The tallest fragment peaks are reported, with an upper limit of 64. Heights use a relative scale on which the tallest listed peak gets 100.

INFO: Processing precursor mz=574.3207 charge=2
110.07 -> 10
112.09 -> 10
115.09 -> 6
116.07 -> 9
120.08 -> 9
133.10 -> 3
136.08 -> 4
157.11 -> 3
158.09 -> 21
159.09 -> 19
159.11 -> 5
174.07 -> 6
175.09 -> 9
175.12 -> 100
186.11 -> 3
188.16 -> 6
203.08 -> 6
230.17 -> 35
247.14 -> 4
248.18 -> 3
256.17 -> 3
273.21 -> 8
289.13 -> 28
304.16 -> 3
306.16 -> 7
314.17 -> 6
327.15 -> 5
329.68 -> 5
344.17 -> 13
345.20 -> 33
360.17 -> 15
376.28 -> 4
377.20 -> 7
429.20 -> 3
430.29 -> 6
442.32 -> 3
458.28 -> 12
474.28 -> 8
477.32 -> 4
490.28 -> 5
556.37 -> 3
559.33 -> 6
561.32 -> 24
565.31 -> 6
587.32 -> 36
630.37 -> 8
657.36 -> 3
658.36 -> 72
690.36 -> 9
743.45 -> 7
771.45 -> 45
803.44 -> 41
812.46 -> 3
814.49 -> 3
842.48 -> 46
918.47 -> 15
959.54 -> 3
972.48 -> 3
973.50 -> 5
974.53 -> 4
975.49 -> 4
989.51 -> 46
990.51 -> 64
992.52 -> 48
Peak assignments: y1 at 175.12, y2 at 306.16, y3 at 377.20, y4 at 490.28, y5 at 561.32, y6 at 690.36, y7 at 803.44, b1 at 345.20, b2 at 458.28, b3 at 587.32, b4 at 658.36, b5 at 771.45, b6 at 842.48, y1-18 at 157.11, y1-17 at 158.09, y2-17 at 289.13, y3-17 at 360.17, a2 at 430.29, a3 at 559.33, a4 at 630.37, a5 at 743.45, a6 at 814.49, precursor-18(2+) at 565.31, internal-AM-28 at 175.09, internal-AM at 203.08, internal-ALA at 256.17, internal-LEA at 314.17, Imm-R-17 at 112.09, whole tag at 230.17
Top candidate: [TMT6plex]-DLEALAMR (99%)
Chemical formula: C46[13C]4H87N12[15N]O15S; Theoretical neutral mass: 1146.6270 Da; Precursor error: -0.1 ppm; Share of listed intensity explained: 64%; Bond coverage: 7 of 7; From protein: DUF1517 domain-containing protein (Synpcc7942_1059, Q31PD0); Species: Synechococcus elongatus

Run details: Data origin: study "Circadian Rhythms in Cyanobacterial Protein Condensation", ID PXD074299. The sample analysed here came from Synechococcus elongatus PCC 7942 = FACHB-805. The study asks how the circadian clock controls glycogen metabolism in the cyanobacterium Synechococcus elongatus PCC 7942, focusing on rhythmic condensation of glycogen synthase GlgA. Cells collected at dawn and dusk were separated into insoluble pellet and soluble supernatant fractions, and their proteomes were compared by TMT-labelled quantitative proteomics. Pellet and supernatant proteins chloroform-methanol extracted, trypsin digested, TMT labelled and fractionated; nano C18 Reprosil column, 180 min ACN gradient, Orbitrap Fusion Lumos DDA top20 HCD. Sample details: strain: PCC 7942; time: dawn; extract: soluble supernatant fraction. Digested with trypsin. Acquisition details: instrument Orbitrap Fusion Lumos, fragmentation HCD.